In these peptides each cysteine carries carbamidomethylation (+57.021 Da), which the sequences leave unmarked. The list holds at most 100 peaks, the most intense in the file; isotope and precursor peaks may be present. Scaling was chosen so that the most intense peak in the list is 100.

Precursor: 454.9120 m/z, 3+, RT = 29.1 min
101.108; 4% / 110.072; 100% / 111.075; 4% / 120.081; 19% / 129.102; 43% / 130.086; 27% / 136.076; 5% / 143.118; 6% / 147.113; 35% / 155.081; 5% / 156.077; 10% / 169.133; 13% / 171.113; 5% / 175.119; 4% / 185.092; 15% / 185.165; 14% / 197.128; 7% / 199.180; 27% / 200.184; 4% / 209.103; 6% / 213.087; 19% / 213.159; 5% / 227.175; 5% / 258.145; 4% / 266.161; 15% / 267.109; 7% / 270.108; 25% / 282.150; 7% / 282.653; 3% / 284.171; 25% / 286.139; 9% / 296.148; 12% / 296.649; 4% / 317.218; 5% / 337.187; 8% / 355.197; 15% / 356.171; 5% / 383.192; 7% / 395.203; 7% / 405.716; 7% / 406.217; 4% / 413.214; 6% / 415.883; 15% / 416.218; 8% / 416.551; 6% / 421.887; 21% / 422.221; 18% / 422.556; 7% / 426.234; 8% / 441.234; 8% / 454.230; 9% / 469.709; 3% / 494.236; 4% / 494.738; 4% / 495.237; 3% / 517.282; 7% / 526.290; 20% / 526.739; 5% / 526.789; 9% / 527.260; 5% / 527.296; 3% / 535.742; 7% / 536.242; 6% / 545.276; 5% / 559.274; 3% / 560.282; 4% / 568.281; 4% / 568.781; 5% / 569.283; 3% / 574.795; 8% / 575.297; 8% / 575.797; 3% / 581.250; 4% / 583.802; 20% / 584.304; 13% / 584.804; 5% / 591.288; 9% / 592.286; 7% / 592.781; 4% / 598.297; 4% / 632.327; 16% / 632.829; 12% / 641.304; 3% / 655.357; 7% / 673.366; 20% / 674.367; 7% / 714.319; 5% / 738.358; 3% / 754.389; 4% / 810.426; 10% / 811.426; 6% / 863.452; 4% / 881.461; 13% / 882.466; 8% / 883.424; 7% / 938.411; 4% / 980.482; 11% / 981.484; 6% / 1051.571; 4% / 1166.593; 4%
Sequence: VPDGIAHFLEHK
Match confidence: 99%
Formula: C63H95N17O17 | Theoretical neutral mass: 1361.7092 Da | Order not fixed by the main ion series: G4-I5, F8-L9
Annotated peaks:
imm(H)	110.072
y1-H2O+	129.102
y1+	147.113
y1-NH3+	130.086
y2+	284.171
int PDG	270.108
y11+++	421.887
y5+	673.366
y10++	583.802
imm(F)	120.081
int PD	213.087
y11+++ isotope	422.221
y11++	632.327
int PD-CO	185.092
y2-H2O+	266.161
y7+	881.461
a2+	169.133
y10++ isotope	584.304
y11++ isotope	632.829
y6+	810.426
int PDGIAH	591.288
int PDGIA	454.230
int DGI	286.139
y10-H2O++ isotope	575.297
y10-H2O++	574.795
y7++	441.234
y5++	337.187
y7+ isotope	882.466
y5+ isotope	674.367
int EH	267.109
b2+	197.128
y11+++ 2nd isotope	422.556
y3-H2O+	395.203
int PDGI	383.192
y6++	405.716
int PDGIAH isotope	592.286
y5-H2O+	655.357
y9-H2O++	517.282
int AH	209.103
y3+	413.214
y6+ isotope	811.426
int GI-CO	143.118
int HFLE	527.260
int AHF	356.171
y10++ 2nd isotope	584.804
int GI	171.113
imm(K)	101.108
y9+	1051.571
imm(H) isotope	111.075
y7-H2O+	863.452
y6++ isotope	406.217
y10+	1166.593
y10-H2O++ 2nd isotope	575.797

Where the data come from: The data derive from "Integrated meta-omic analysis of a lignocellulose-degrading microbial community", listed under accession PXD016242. Sample details: organism: SEM1b microbial consortium (Ruminiclostridium thermocellum, Coprothermobacter proteolyticus, Methanothermobacter thermautotrophicus and others); material: cells from culture; medium: spruce cellulose medium; time: 23 h. Proteins were cut into peptides with trypsin. Fragmentation by HCD; spectra measured on Q Exactive.